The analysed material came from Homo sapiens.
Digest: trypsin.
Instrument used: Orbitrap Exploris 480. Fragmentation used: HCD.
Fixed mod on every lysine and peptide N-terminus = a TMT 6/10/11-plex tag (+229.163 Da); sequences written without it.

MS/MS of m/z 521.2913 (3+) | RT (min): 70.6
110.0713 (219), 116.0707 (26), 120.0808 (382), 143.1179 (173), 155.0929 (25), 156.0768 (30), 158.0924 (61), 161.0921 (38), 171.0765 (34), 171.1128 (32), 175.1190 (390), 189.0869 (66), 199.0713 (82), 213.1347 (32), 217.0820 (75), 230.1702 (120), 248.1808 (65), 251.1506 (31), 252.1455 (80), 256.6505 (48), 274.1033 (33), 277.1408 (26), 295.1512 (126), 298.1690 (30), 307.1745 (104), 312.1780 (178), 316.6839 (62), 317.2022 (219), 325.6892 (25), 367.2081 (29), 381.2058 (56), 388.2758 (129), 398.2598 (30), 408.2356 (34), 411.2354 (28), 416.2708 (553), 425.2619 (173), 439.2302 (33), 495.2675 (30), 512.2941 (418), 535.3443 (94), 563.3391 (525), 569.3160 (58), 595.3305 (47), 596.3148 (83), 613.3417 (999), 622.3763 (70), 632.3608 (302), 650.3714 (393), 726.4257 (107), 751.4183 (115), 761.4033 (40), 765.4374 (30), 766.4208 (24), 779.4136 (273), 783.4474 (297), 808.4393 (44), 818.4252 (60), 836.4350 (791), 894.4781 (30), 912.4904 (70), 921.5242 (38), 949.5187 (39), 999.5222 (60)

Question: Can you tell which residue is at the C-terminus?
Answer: Arginine [R].

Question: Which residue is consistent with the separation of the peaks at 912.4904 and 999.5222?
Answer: Observed 87.0318, residue mass 87.0320, matched to serine (S).

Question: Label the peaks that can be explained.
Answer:
110.0713,imm H
120.0808,imm F
143.1179,internal-GI-CO
158.0924,y1-NH3
161.0921,internal-TS-CO
171.0765,internal-TS-H2O
171.1128,internal-GI
175.1190,y1
189.0869,internal-TS
199.0713,internal-SE-H2O
213.1347,y3²⁺
217.0820,internal-SE
230.1702,tag ion
251.1506,internal-LH
256.6505,y4²⁺
274.1033,internal-SEG
295.1512,y2-NH3
298.1690,y5-H2O²⁺
307.1745,y5²⁺
312.1780,y2
317.2022,b1
388.2758,a2
398.2598,b2-H2O
408.2356,y3-NH3
416.2708,b2
425.2619,y3
439.2302,internal-TSLH
495.2675,y4-NH3
512.2941,y4
535.3443,a3
563.3391,b3
595.3305,y5-H2O
596.3148,y5-NH3
613.3417,y5
622.3763,a4
632.3608,b4-H2O
650.3714,b4
726.4257,y6
751.4183,a5
761.4033,b5-H2O
765.4374,y7-H2O
766.4208,y7-NH3
779.4136,b5
783.4474,y7
808.4393,a6
818.4252,b6-H2O
836.4350,b6
894.4781,y8-H2O
912.4904,y8
921.5242,a7
949.5187,b7
999.5222,y9

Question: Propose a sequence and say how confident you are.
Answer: SVFSEGITSLHR
Est. probability: 99%

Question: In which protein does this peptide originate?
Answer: Formin-1 (FMN1, Q68DA7), residues 1148 to 1159.

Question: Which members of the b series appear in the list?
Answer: b1, b2, b3, b4, b5, b6 and b7.